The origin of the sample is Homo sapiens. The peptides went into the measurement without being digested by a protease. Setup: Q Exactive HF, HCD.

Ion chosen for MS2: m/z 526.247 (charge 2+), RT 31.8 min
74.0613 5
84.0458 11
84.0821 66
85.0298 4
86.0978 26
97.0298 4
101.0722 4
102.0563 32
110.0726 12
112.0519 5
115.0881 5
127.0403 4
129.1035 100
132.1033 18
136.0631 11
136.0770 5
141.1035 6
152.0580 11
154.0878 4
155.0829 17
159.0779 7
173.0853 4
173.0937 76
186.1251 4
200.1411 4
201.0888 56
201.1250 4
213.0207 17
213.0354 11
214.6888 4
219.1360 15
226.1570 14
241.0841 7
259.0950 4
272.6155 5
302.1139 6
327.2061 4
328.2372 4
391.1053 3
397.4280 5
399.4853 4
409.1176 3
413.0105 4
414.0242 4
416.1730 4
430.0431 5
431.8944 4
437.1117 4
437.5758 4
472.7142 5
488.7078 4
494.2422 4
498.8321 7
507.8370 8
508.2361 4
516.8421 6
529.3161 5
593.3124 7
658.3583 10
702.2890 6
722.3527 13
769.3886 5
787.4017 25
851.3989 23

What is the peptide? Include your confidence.
AEEEM(ox)RASL
Confidence in the match: 0.99

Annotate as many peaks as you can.
173.09: a2
201.09: b2
102.06: E immonium
86.10: L/I immonium
787.40: y7-CH4SO
851.40: y7
132.10: y1
219.14: y2
722.35: y6
84.05: E-H2O immonium
658.36: y6-CH4SO
593.31: y5
529.32: y5-CH4SO
201.13: y2-H2O
494.24: parent-CH4SO(2+)

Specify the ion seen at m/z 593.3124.
The annotation at m/z 593.3124 is y5, which stands for the last 5 residues (MRASL), charge 1+.

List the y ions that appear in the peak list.
y1, y2, y5, y6 and y7.

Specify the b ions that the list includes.
b2.